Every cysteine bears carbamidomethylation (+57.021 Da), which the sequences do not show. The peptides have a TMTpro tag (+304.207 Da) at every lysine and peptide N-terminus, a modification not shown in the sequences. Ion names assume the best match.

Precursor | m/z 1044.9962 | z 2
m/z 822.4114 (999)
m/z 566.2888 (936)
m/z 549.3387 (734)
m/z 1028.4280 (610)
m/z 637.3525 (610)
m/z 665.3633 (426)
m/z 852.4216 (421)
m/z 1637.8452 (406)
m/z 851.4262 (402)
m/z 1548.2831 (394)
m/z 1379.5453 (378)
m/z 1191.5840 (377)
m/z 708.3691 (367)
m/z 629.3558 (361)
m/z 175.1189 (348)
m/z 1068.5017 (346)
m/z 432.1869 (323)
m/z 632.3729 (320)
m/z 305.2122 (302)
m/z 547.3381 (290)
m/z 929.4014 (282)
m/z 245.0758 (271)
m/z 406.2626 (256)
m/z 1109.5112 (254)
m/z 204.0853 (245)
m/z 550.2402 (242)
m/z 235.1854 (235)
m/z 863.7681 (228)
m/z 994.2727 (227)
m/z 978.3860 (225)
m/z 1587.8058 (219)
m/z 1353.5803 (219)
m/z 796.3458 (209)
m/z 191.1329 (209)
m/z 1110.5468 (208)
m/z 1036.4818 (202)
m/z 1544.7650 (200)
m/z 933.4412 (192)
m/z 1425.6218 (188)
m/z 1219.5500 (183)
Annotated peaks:
  822.41 y_4
  566.29 b_2
  665.36 b_3
  851.43 b_5
  708.37 y_3
  305.21 whole tag
  406.26 b_1
  1109.51 y_7
  1353.58 y_9
  1036.48 precursor-NH3++
  933.44 y_5-H2O
Plausible peptides:
#1 TCVADESAENCD[Dehydrated]K: strong
PTMs: dehydration on D12; Chemical formula: C72[13C]14H139N19[15N]4O32S2; Calculated mass: 2087.9749 Da; Mass error: +1.4 ppm; Explained intensity: 33%; Protein match: Albumin (ALB, P02768); Position in protein: 76-88; Taxon: Homo sapiens; Residues whose order the peaks leave open: S7-E9, C11-K13

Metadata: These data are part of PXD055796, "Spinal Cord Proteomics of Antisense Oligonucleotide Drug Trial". The sample is from Homo sapiens. Recorded for this sample: run type: fraction series; material: spinal cord tissue; extract: high-pH reversed-phase peptide fraction; fraction: 49. The digestion used trypsin. Measured on Orbitrap Astral (HCD).